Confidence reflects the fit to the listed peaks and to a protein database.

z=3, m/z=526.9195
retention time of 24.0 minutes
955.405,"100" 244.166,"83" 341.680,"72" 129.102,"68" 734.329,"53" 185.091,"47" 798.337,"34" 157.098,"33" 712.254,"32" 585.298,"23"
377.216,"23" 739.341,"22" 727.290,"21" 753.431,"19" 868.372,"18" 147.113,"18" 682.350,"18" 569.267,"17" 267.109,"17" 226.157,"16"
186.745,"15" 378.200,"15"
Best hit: IGREEPVASM[Oxidation]DSSGK
Match probability: 0.90
Monoisotopic mass: 1577.7355 Da; Precursor mass error: +0.7 ppm; Backbone bonds with an ion: 6 of 14; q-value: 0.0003; Source protein: Coatomer subunit beta' (A0A3Q7FWP9); Location: 302-316; Species: Solanum lycopersicum
Assigned peaks: {"129.102": "y1-H2O", "147.113": "y1", "341.680": "b6^2", "378.200": "y4", "585.298": "b5", "682.350": "b6", "727.290": "y7", "734.329": "y8-CH4SO", "798.337": "y8"}

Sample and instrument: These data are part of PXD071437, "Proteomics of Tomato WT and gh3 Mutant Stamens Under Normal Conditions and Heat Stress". Organism: Solanum lycopersicum. Enzyme used for proteolysis: trypsin. Acquisition instrument: Q Exactive.